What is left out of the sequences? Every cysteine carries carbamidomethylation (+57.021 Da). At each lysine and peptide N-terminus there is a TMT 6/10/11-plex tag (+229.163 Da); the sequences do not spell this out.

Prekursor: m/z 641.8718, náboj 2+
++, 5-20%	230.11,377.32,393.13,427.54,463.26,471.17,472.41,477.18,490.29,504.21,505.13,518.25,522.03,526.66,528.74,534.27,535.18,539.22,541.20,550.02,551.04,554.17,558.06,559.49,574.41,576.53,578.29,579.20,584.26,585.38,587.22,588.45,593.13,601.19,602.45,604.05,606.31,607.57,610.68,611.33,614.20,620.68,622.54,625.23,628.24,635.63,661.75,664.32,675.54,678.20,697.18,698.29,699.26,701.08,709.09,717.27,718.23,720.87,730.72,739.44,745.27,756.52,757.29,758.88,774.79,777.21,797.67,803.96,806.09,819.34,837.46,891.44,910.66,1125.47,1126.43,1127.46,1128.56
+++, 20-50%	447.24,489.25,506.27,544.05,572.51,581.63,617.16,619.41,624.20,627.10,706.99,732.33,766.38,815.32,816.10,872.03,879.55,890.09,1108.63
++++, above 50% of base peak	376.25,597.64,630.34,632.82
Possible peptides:
1) YLILFNDR - very high, 98%
Modifications: only the fixed ones | Monoisotopic mass: 1281.7284 Da | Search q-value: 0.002 | Protein's organism: Homo sapiens | Observed mass: 1281.729 Da | Order not fixed by the main ion series: N6-D7
Fragment assignments: p-H2O++ (632.82), b7 (1108.63), b3 (619.41), b4 (732.33), b2 (506.27), b5 (879.55), y5 (664.32), b1 (393.13)

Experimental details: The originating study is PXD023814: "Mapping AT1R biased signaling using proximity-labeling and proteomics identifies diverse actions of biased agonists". Taxon: Homo sapiens. Experimental condition: material: cells (streptavidin-enriched proximity-labeled proteins); genotype: doxycycline-inducible AT1R-APEX overexpression; extract: biotin-streptavidin enrichment; method: TMT multiplexed labeling, Orbitrap. Peptides were generated by digestion with trypsin. MS2 fragmentation method: CID. Fragment masses are of low resolution, good to about 0.5 m/z.